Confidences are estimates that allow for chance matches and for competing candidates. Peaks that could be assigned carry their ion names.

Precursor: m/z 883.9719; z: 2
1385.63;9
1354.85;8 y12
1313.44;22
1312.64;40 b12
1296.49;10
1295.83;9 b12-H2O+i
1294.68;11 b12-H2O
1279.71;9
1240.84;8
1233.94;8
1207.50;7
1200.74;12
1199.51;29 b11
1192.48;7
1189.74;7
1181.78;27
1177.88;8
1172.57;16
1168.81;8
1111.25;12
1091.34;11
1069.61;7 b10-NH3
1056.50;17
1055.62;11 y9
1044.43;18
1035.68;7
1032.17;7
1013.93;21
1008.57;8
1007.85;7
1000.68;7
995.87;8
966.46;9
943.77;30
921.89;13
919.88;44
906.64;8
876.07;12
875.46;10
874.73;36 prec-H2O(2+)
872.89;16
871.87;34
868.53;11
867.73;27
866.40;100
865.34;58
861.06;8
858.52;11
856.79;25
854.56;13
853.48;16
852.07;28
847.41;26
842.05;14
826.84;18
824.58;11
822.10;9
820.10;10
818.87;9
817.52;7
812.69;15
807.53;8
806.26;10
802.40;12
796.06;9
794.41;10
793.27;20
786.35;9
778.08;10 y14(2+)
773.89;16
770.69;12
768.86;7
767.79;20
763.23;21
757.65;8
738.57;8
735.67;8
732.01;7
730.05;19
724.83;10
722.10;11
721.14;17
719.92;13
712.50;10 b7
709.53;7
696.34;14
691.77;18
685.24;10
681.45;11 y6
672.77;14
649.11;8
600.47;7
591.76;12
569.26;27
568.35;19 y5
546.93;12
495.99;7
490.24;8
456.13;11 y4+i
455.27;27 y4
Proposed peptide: LVEADALNMEIIPNPK
Estimated confidence: secure
Next best: none found
Calculated monoisotopic mass: 1765.9284 Da
Precursor mass error: +0.5 ppm
Intensity explained: 16%
Protein match: UTP--glucose-1-phosphate uridylyltransferase (KP509_39G026800, A0A8T2PZY5)
Protein positions: 312-327
Protein's organism: Ceratopteris richardii
Neutral mass: 1765.929 Da
Order taken from the database: L1-V2, E3-A4, D5-L7, N8-E10, P13-K16

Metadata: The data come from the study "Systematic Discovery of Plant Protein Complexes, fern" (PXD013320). The sample material stems from Ceratopteris richardii. Conditions of this sample: run type: fraction series; material: frond extract; extract: native extract, size exclusion chromatography. enzyme=trypsin. The instrument was Orbitrap Fusion. Low-resolution MS/MS; allow 0.5 m/z on fragment masses.